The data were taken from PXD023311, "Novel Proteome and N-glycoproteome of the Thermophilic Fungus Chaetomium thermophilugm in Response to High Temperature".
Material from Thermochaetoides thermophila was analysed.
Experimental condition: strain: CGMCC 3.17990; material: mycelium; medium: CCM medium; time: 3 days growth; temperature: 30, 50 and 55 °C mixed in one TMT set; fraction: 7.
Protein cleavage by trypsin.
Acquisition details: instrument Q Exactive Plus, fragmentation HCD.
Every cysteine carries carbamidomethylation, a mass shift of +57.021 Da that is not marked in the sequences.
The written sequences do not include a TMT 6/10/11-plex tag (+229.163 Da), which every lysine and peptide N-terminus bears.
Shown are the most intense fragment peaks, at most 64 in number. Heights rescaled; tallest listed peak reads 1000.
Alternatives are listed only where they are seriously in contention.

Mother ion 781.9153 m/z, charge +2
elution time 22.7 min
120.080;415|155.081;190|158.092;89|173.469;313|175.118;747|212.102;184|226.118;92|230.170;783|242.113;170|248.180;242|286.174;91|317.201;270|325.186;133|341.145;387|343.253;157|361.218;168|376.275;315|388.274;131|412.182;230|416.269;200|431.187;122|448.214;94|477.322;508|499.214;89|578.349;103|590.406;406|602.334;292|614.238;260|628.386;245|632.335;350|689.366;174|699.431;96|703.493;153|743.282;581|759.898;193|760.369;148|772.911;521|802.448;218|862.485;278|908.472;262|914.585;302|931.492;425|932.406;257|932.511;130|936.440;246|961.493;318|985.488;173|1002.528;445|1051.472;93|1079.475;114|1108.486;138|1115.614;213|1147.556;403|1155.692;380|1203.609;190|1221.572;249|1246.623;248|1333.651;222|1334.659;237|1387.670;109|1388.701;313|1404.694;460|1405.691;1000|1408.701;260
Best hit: SVGESLEALGTDR
Certainty: very strong
Next best: none
Mods: only the fixed ones | Molecular formula: C62[13C]4H112N17[15N]O25 | Calculated monoisotopic mass: 1561.8151 Da | Bond coverage: 9 of 12 | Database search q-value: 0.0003 | Protein match: NADP-dependent oxidoreductase domain-containing protein (CTHT_0042070, G0SAF3) | Residues: 95-107 | Protein's organism: Chaetomium thermophilum | Measured neutral mass: 1561.816 Da
Annotated peaks:
120.080;415 ?|155.081;190 ?|158.092;89 y1-NH3|173.469;313 ?|175.118;747 y1|212.102;184 ?|226.118;92 ?|230.170;783 whole tag|242.113;170 ?|248.180;242 ?|286.174;91 ?|317.201;270 b1|325.186;133 ?|341.145;387 ?|343.253;157 ?|361.218;168 ?|376.275;315 ?|388.274;131 a2|412.182;230 ?|416.269;200 b2|431.187;122 y4-NH3|448.214;94 y4|477.322;508 ?|499.214;89 ?|578.349;103 ?|590.406;406 ?|602.334;292 b4|614.238;260 ?|628.386;245 ?|632.335;350 y6|689.366;174 b5|699.431;96 ?|703.493;153 ?|743.282;581 ?|759.898;193 ?|760.369;148 ?|772.911;521 precursor-H2O++|802.448;218 b6|862.485;278 ?|908.472;262 ?|914.585;302 ?|931.492;425 b7|932.406;257 ?|932.511;130 ?|936.440;246 ?|961.493;318 y9|985.488;173 ?|1002.528;445 b8|1051.472;93 ?|1079.475;114 ?|1108.486;138 ?|1115.614;213 b9|1147.556;403 y11|1155.692;380 ?|1203.609;190 ?|1221.572;249 ?|1246.623;248 y12|1333.651;222 ?|1334.659;237 ?|1387.670;109 ?|1388.701;313 b12|1404.694;460 ?|1405.691;1000 ?|1408.701;260 ?